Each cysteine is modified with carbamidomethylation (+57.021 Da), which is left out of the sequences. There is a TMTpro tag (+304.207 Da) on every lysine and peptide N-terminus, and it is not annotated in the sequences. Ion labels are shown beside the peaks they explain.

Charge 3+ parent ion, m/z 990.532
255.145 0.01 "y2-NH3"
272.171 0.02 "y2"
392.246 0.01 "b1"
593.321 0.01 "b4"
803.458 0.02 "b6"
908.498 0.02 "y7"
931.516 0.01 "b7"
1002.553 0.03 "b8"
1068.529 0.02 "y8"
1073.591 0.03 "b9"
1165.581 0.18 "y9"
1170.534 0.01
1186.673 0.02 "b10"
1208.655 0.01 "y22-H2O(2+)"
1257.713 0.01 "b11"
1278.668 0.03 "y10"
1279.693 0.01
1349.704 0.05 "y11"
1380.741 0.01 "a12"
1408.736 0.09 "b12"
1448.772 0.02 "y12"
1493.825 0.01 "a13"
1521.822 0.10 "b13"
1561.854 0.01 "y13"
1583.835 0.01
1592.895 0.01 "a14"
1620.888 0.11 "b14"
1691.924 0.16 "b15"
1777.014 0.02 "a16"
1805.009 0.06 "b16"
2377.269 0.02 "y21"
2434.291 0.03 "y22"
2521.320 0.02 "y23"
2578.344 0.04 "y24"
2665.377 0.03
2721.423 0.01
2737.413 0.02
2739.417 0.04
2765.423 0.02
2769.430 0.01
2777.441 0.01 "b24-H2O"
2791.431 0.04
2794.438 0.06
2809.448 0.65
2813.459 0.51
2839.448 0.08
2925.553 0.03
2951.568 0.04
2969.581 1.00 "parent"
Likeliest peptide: SGSGPIQAALAELVALPCFFTLQPR + a sodium ion in place of a proton (+21.982 Da) (site open) 0.90
Source protein: Neurocan core protein (Ncan, P55067); Position in protein: 41-65; Taxon: Rattus norvegicus

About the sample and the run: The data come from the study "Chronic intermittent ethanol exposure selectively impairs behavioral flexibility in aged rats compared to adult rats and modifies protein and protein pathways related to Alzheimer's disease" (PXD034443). Source species: Rattus norvegicus. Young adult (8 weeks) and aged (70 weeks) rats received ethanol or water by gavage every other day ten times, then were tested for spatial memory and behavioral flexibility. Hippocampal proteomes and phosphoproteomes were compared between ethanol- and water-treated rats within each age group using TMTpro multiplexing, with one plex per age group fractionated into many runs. Experimental condition: material: hippocampus; time: aged (70 weeks old at start); tmt mix: ethanol gavage and water gavage rats; fraction: 3. Digestion protease: trypsin. The experiment used Q Exactive HF as its mass spectrometer.